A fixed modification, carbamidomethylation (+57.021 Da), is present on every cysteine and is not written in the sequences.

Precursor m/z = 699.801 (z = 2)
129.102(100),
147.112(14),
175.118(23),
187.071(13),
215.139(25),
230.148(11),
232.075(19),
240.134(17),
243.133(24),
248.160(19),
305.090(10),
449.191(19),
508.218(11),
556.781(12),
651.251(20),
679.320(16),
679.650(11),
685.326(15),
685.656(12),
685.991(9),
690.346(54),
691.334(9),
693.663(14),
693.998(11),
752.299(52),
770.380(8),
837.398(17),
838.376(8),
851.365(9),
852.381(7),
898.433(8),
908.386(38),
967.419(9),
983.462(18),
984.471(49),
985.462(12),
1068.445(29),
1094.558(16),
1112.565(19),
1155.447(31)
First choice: ACVTDSTGVSNCK
Chance of being right: 90%
Chemical formula: C53H91N17O23S2; Backbone bonds with an ion: 6 of 12; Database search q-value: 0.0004
Identified fragments:
y1-H2O 129.102
y1 147.112
b2 232.075
y4 508.218
y8 852.381
y9 967.419
y10 1068.445

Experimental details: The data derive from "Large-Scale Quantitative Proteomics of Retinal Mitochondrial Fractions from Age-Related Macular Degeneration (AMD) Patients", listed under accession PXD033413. The specimen is from Homo sapiens. Experimental condition: material: retinal pigment epithelium, organelle-enriched fraction; clinical group: early AMD (Minnesota Grading System stage 2). enzyme=trypsin. For these measurements the instrument was Orbitrap Fusion Lumos.